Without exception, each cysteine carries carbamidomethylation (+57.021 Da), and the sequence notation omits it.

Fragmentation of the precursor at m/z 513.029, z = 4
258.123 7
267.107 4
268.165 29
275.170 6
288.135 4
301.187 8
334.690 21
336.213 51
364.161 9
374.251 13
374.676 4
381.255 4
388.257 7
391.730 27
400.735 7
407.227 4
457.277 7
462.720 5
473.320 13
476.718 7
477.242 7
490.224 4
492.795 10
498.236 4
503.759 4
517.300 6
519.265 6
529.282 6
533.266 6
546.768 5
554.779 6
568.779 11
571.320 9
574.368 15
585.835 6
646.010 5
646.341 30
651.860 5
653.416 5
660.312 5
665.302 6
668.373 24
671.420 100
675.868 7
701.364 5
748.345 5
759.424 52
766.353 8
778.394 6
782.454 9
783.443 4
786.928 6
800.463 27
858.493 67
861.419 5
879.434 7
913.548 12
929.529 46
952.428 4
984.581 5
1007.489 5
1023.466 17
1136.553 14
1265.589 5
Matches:
1) LPEHPGFTWAIEPTVAKR (0.99)
PTMs: none
Explained intensity: 49%
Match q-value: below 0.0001
Measured neutral mass: 2048.087 Da
Residues the ladder does not order: P2-H4, P5-F7, A16-R18
Fragment annotation:
374.251  y3 +AKR
473.320  y4 +V
574.368  y5 +T
671.420  y6 +P
336.213  y6^2+
800.463  y7 +E
400.735  y7^2+
913.548  y8 +I
457.277  y8^2+
984.581  y9 +A
492.795  y9^2+
585.835  y10^2+ +W
786.928  y14^2+
646.010  y17^3+ +PEH
477.242  b4
778.394  b7 +PGF
879.434  b8 +T
533.266  b9^2+ +W
1136.553  b10 +A
568.779  b10^2+
653.416  y6-18
782.454  y7-18
783.443  y7-17
391.730  y7-18^2+
861.419  b8-18
258.123  internal WA
267.107  internal EH
288.135  internal TW
364.161  internal PEH
660.312  internal PGFTWA
665.302  internal PEHPGF

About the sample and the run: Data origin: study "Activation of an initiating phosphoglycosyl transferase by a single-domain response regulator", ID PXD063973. Derived from Myxococcus xanthus DK 1622. Conditions of this sample: strain: DK1622 background; material: cells. Proteolysis was carried out with trypsin. Peptides were fragmented with HCD and the spectra were recorded on Orbitrap Exploris 480.